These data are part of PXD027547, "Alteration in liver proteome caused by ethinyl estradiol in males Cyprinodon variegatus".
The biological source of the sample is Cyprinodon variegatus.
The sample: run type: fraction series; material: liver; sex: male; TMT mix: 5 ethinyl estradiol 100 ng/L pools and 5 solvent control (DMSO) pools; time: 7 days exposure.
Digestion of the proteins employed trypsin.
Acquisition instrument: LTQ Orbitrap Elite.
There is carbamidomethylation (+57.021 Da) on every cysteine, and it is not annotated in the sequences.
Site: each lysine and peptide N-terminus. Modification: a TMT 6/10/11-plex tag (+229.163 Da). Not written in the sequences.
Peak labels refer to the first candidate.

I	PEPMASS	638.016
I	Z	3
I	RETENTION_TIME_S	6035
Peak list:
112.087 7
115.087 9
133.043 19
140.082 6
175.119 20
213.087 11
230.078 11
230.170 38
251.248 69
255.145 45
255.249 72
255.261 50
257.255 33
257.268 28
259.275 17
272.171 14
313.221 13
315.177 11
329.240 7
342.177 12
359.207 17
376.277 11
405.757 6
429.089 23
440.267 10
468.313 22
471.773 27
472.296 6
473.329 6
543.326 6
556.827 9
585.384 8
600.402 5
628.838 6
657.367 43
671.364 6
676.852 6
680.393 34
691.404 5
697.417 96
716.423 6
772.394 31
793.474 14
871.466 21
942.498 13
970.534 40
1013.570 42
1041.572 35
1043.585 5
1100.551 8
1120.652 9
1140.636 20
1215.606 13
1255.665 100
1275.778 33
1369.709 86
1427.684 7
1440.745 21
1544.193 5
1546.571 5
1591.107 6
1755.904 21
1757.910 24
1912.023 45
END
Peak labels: 175.119 (y1) | 272.171 (y2) | 359.207 (y3) | 543.326 (y5) | 657.367 (y6) | 772.394 (y7) | 871.466 (y8) | 942.498 (y9) | 1215.606 (y11) | 1427.684 (y13) | 329.240 (b1) | 697.417 (b4) | 405.757 (b5²⁺) | 970.534 (b6) | 1041.572 (b7) | 1140.636 (b8) | 1255.665 (b9) | 1369.709 (b10) | 1440.745 (b11) | 255.145 (y2-NH3) | 342.177 (y3-NH3) | 468.313 (b2-NH3) | 680.393 (b4-NH3) | 793.474 (b5-NH3) | 676.852 (b10-NH3²⁺) | 1013.570 (a7) | 1912.023 (precursor) | 213.087 (int(PD)) | 230.078 (int(DN)) | 112.087 (imm. R-NH3) | 133.043 (imm. C(cam)) | 230.170 (intact tag)
Candidate peptides:
  VRPDLCAVDNAISPR (secure)
Formula: C78[13C]4H139N24[15N]O25S | Calculated monoisotopic mass: 1911.0199 Da | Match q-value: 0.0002 | Measured neutral mass: 1911.026 Da | Residues whose order the peaks leave open: P3-D4